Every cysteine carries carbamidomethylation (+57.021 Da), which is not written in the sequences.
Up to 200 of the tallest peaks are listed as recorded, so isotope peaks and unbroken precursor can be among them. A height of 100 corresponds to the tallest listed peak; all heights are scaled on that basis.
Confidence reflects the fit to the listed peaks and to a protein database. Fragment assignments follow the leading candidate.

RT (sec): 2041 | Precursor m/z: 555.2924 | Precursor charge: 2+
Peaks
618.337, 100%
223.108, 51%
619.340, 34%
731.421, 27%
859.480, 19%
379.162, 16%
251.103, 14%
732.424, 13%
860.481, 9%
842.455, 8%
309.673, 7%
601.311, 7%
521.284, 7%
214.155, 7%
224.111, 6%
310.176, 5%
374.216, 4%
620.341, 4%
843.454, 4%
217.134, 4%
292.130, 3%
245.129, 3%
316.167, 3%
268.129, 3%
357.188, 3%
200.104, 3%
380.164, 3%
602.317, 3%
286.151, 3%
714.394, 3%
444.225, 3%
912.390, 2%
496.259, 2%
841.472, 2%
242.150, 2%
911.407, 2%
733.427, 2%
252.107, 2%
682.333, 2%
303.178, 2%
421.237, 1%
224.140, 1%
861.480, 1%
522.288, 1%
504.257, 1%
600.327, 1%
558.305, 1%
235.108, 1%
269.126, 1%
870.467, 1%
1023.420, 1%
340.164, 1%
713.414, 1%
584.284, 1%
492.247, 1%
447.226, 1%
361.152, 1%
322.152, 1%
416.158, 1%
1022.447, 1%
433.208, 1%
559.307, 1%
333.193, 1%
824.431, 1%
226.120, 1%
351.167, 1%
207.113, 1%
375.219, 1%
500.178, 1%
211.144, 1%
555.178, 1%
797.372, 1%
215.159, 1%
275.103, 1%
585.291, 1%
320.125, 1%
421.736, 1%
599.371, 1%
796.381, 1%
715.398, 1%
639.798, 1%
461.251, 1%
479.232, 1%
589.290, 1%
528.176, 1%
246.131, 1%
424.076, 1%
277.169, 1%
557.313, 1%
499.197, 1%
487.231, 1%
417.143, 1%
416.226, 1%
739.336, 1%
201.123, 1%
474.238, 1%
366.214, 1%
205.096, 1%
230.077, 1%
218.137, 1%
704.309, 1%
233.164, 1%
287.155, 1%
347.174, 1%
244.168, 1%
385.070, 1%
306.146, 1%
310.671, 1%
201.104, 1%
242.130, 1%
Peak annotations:
int. AQ 200.10
int. LP 211.14
int. QL-CO 214.16
int. QL-CO M+1 215.16
int. PF-CO 217.13
int. PF-CO M+1 218.14
a2 223.11
a2 M+1 224.11
int. QL 242.15
int. PF 245.13
int. PF M+1 246.13
b2 251.10
b2 M+1 252.11
y2-NH3 286.15
y2-NH3 M+1 287.16
int. YQ 292.13
y2 303.18
y5^2+ 309.67
y5^2+ M+1 310.18
int. PFA 316.17
int. FAQ 347.17
a3 351.17
y3-NH3 357.19
b3-H2O 361.15
y6^2+ 366.21
y3 374.22
y3 M+1 375.22
b3 379.16
b3 M+1 380.16
int. PFAQ 444.23
b4-H2O 474.24
b4 492.25
y4-NH3 504.26
y4 521.28
y4 M+1 522.29
y5-NH3 601.31
y5-NH3 M+1 602.32
y5 618.34
y5 M+1 619.34
y5 M+2 620.34
y6-NH3 714.39
y6-NH3 M+1 715.40
y6 731.42
y6 M+1 732.42
y6 M+2 733.43
y7-NH3 842.46
y7-NH3 M+1 843.45
y7 859.48
y7 M+1 860.48
y7 M+2 861.48
ID: SYQLPFAQR - 99%
Mods: none | Formula: C51H76N14O14 | Error: +3.3 ppm | Bond coverage: 6 of 8 | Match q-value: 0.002 | Measured neutral mass: 1108.570 Da | Specificity: one end was not made by the enzyme

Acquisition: The specimen is from Galleria mellonella. Recorded for this sample: material: saliva; time: larva; medium: beeswax. Proteolysis: trypsin. Data acquired on Q Exactive HF.